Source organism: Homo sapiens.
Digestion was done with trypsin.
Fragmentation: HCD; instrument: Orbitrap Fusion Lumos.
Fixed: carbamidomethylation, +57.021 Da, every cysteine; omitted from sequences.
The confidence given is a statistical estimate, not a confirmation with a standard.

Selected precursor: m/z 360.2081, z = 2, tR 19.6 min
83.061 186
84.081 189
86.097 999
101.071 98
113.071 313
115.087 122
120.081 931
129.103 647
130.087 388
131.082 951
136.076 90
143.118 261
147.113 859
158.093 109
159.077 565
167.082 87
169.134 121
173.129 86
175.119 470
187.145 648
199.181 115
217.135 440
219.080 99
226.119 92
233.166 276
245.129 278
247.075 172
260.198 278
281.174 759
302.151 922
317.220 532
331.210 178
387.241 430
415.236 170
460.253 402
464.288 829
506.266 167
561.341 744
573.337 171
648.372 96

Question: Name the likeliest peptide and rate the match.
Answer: ASPFGIK (99%)

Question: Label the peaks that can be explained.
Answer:
- 147.113: y1
- 260.198: y2
- 317.220: y3
- 464.288: y4
- 561.341: y5
- 281.174: y5(2+)
- 648.372: y6
- 159.077: b2
- 129.103: y1-H2O
- 130.087: y1-NH3
- 131.082: a2
- 217.135: internal PF-CO
- 245.129: internal PF
- 302.151: internal PFG
- 415.236: internal PFGI
- 84.081: imm(K-NH3)
- 86.097: imm(L/I)
- 120.081: imm(F)

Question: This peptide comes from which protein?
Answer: Capping protein-inhibiting regulator of actin dynamics (CRACD, Q6ZU35), residues 842 to 848.

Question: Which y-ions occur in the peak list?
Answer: y1, y2, y3, y4, y5 and y6.

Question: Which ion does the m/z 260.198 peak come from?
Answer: The signal at m/z 260.198 corresponds to y2, namely the last 2 residues (IK), charge 1+.

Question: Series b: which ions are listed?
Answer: b2.